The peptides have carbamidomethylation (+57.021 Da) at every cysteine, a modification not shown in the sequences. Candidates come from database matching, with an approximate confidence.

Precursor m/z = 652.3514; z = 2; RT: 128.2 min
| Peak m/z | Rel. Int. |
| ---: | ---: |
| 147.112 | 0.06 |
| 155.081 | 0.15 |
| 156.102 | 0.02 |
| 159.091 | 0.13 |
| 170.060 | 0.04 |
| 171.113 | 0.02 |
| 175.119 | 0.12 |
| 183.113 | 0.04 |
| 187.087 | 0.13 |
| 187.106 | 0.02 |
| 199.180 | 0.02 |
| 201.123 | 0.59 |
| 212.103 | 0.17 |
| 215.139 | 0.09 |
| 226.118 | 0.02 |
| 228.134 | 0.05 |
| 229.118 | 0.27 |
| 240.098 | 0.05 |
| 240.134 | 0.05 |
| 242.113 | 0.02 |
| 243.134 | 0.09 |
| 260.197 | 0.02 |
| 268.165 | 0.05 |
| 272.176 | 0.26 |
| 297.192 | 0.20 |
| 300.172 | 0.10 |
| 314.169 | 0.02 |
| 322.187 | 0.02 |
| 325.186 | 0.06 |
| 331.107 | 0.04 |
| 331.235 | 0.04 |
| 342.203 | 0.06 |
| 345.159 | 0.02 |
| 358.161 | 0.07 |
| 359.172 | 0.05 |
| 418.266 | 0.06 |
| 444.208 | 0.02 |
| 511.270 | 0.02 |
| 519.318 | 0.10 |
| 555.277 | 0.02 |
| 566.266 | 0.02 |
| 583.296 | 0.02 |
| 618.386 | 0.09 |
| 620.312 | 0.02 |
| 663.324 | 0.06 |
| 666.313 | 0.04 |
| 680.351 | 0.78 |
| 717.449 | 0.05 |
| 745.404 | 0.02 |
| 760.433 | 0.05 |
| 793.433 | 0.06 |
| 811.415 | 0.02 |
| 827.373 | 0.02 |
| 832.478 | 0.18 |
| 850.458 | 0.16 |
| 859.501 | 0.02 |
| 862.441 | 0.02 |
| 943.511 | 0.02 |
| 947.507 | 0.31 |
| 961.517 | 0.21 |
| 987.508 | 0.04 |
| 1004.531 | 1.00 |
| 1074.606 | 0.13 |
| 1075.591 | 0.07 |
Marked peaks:
175.119,y1+ +R
322.187,y2+ +F
583.296,y4+ +NF
680.351,y5+ +P
793.433,y6+ +L
850.458,y7+ +G
947.507,y8+ +P
1004.531,y9+ +G
300.172,b2+ +LW
511.270,b5+ +GPG
566.266,y4-NH3+
663.324,y5-NH3+
987.508,y9-NH3+
272.176,a2+
155.081,int GP
171.113,int GL
212.103,int PN
268.165,int PGL
325.186,int LPN
359.172,int PNF
159.091,imm W
Candidate: LWGPGLPNFFR
Certainty: 99%
Other possibilities: none close
Mods: none
Chemical formula: C65H90N16O13
Error: +0.7 ppm
Share of listed intensity explained: 53%
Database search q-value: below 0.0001
Organism: Homo sapiens
Precursor neutral mass: 1302.688 Da

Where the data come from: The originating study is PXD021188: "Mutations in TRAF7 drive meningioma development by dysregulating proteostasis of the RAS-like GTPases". Origin (species): Homo sapiens. Tryptic digests of meningeal cells; about 3 µg peptides on an Ultimate 3000 RSLCnano with in-house C18 column and 140 min gradient, coupled to a Q Exactive HF; data-dependent top-16 acquisition, positive mode, HCD. Sample conditions: material: primary meningeal cells; extract: tryptic digest, total proteome. Enzyme: trypsin. The experiment used Q Exactive HF as its mass spectrometer.